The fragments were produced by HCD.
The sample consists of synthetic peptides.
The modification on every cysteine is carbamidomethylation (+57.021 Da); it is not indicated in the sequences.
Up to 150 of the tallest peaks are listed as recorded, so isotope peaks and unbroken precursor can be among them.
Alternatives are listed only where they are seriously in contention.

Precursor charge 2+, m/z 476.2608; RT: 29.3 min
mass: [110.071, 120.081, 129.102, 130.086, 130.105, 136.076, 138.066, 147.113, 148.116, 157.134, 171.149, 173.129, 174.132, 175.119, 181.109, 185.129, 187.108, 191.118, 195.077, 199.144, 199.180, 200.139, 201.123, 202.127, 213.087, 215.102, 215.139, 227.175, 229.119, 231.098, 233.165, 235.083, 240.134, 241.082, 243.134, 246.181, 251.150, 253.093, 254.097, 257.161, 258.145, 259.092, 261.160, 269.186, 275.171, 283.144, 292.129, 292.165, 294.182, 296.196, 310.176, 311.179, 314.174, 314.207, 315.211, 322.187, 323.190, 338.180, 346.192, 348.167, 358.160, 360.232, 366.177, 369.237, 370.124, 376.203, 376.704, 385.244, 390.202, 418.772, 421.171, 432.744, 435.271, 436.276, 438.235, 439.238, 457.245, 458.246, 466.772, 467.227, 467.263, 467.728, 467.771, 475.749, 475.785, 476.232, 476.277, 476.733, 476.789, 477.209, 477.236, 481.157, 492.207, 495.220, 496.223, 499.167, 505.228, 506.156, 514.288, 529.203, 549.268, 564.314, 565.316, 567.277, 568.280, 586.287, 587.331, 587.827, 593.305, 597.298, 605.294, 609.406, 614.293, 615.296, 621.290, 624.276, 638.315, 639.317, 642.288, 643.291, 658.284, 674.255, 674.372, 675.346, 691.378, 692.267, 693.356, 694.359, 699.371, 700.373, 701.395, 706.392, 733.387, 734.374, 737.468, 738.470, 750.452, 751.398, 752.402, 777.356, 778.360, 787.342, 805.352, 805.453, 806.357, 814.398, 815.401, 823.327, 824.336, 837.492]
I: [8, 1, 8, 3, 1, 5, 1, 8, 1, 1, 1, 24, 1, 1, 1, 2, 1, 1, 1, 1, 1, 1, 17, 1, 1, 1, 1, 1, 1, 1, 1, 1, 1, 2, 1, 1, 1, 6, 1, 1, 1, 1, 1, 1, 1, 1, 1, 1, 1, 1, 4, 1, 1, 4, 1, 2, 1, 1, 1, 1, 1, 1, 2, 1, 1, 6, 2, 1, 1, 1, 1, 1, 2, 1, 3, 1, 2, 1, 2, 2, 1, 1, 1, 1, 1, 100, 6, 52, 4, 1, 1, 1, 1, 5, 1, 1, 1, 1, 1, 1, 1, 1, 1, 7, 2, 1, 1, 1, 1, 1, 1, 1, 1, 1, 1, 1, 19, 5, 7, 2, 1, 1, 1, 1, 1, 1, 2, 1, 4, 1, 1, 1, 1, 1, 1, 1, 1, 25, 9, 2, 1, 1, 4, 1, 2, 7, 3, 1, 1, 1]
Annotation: 751.398 [y6]; 173.129 [a2]; 638.315 [y5]; 201.123 [b2]; 752.402 [y6 isotope]; 147.113 [y1]; 129.102 [y1-H2O]; 567.277 [y4]; 376.203 [y6(2+)]; 639.317 [y5 isotope]; 136.076 [Imm-Y]; 314.207 [b3]; 438.235 [y3]; 130.086 [y1-NH3]; 185.129 [int(LA)]; 568.280 [y4 isotope]; 376.704 [y6(2+) isotope]; 275.171 [y2]; 174.132 [a2 isotope]; 202.127 [b2 isotope]; 385.244 [b4]; 157.134 [int(LA-CO)]; 549.268 [y4-H2O]; 292.129 [int(YQ)]; 199.180 [int(LL-CO)]; 258.145 [y2-NH3]; 314.174 [int(LAE)]; 227.175 [int(LL)]; 315.211 [b3 isotope]; 257.161 [y2-H2O]; 439.238 [y3 isotope]; 296.196 [b3-H2O]; 130.105 [y1-H2O isotope]; 492.207 [int(AEYQ)]; 734.374 [y6-NH3]; 432.744 [y7(2+)]; 514.288 [b5]; 421.171 [int(EYQ)]; 477.236 [int(LAEY)]; 733.387 [y6-H2O]; 148.116 [y1 isotope]; 621.290 [y5-NH3]
Leading candidate: SLLAEYQK
ID confidence: secure, 99%
Could also be: -
PTMs: none; Calculated monoisotopic mass: 950.5073 Da; Mass error: -0.3 ppm; Precursor neutral mass: 950.507 Da; Stretches of unproven order: none
Probable second peptide in the scan: DVQHLLVK [z=2] - 215.102 [b2]; 246.181 [y2]; 593.305 [b5]; 609.406 [y5]; 706.392 [b6]; 737.468 [y6]; 805.453 [b7]